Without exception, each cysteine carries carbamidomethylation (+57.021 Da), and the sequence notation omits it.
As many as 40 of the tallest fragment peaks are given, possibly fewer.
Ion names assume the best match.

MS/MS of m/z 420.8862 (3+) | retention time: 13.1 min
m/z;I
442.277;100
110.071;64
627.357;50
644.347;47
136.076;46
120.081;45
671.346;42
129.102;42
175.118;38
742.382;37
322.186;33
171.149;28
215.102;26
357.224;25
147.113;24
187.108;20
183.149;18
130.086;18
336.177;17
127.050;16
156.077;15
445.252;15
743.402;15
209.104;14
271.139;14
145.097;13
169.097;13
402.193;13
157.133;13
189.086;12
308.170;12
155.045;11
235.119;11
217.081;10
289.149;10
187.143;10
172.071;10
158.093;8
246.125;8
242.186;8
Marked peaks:
175.118: y1 +R
445.252: y4 +GVN
671.346: y6 +PE
336.177: y6(2+)
172.071: b2 +GN
158.093: y1-NH3
155.045: b2-NH3
271.139: GVN internal
322.186: IAH internal
110.071: H immonium
Peptide: GNPIAHPEGVNR (likely, 75%)
Neutral mass: 1259.637 Da

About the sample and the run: The proteins were cleaved with trypsin. Mass spectrometer Q Exactive, fragmentation HCD.